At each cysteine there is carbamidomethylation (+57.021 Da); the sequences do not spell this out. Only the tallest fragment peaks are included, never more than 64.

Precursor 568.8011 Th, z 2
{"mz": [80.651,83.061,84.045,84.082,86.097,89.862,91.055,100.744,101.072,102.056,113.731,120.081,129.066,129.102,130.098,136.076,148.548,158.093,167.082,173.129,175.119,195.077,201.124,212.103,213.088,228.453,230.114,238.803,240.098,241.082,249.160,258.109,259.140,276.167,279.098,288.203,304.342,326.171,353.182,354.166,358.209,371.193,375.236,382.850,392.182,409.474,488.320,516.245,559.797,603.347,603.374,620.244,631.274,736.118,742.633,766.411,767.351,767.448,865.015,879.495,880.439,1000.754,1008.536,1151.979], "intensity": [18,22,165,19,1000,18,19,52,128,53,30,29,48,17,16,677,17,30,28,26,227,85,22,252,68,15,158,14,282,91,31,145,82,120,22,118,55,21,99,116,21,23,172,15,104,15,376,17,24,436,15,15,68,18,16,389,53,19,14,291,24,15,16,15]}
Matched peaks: [(84.045, "Imm-E-H2O"), (86.097, "Imm-L/I"), (101.072, "a1"), (102.056, "Imm-E"), (136.076, "Imm-Y"), (158.093, "y1-NH3"), (173.129, "internal VT-CO"), (175.119, "y1"), (201.124, "internal VT"), (230.114, "a2"), (240.098, "b2-H2O"), (241.082, "b2-NH3"), (258.109, "b2"), (259.140, "y2-NH3"), (276.167, "y2"), (279.098, "internal YD"), (353.182, "b3-H2O"), (354.166, "b3-NH3"), (358.209, "y3-NH3"), (371.193, "b3"), (375.236, "y3"), (392.182, "internal LYD"), (488.320, "y4"), (516.245, "b4-H2O"), (559.797, "precursor-H2O(2+)"), (603.347, "y5"), (631.274, "b5-H2O"), (766.411, "y6"), (879.495, "y7"), (1008.536, "y8")]
Hits:
1. QELYDIVTR [99%]
PTMs: none
Monoisotopic mass: 1135.5873 Da
Precursor error: +0.3 ppm
Matched intensity: 81%
Cleavages seen: 8 of 8
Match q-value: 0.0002
Order not fixed by the main ion series: none

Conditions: Proteins were cut into peptides with trypsin. Spectra were acquired on Q Exactive.